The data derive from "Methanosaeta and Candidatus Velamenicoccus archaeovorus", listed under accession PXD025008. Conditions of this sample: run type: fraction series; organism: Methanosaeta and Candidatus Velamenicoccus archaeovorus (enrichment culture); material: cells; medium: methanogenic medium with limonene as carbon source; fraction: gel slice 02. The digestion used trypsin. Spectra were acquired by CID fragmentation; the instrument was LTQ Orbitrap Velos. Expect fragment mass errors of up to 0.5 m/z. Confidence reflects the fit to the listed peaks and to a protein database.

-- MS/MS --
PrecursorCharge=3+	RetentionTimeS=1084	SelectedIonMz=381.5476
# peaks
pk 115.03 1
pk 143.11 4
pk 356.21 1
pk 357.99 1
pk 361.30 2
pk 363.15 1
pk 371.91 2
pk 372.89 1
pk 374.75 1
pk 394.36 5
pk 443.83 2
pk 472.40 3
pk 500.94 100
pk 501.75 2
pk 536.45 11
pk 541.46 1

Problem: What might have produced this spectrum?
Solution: AAGGVVEEVRR
Estimated confidence: 0.99

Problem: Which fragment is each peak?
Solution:
* 500.94 = y9 2+
* 536.45 = y10 2+
* 394.36 = y6 2+
* 143.11 = b2
* 472.40 = y8 2+
* 356.21 = b5

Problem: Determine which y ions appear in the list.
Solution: y6, y8, y9 and y10.

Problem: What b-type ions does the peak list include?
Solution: b2 and b5.